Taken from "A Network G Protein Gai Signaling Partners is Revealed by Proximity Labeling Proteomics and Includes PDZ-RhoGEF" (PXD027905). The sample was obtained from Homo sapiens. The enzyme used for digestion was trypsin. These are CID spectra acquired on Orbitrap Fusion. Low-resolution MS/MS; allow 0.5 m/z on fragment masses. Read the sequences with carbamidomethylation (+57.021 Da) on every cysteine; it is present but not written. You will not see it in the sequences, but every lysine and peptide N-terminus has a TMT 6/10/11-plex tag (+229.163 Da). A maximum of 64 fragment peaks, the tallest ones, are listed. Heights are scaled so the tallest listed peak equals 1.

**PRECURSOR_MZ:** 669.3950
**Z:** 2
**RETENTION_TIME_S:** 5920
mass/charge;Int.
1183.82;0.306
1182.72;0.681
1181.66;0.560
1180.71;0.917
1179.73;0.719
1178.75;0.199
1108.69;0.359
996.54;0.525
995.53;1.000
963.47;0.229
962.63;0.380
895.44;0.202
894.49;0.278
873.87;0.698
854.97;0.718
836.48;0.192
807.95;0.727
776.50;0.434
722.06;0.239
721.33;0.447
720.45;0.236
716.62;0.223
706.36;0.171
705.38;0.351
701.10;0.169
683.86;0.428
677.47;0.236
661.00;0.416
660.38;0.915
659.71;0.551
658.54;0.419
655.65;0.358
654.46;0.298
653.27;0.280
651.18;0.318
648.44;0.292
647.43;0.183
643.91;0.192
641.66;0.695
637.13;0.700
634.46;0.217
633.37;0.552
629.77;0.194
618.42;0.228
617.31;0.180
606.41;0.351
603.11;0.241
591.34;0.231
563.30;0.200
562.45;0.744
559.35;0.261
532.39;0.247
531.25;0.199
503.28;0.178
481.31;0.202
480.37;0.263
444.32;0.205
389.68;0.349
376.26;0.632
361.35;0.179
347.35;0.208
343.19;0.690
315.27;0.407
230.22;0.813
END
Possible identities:
* LTSSSAWK, 99%
Elemental formula: C55[13C]8H102N12[15N]2O17 | Intensity explained: 37% | Cleavages seen: 7 of 7 | Source protein: Transcription factor HIVEP2 (HIVEP2, P31629) | Precursor neutral mass: 1336.775 Da | Order not fixed by the main ion series: none
Fragment matches: a1 at 315.27; b1 at 343.19; y1 at 376.26; b2 at 444.32; a3 at 503.28; b3 at 531.25; y2 at 562.45; y2 iso1 at 563.30; b4 at 618.42; y3 at 633.37; y3 iso1 at 634.46; prec-H2O++ at 660.38; a5 at 677.47; b5 at 705.38; b5 iso1 at 706.36; y4 at 720.45; b6 at 776.50; y6 at 894.49; y6 iso1 at 895.44; b7 at 962.63; b7 iso1 at 963.47; y7 at 995.53; y7 iso1 at 996.54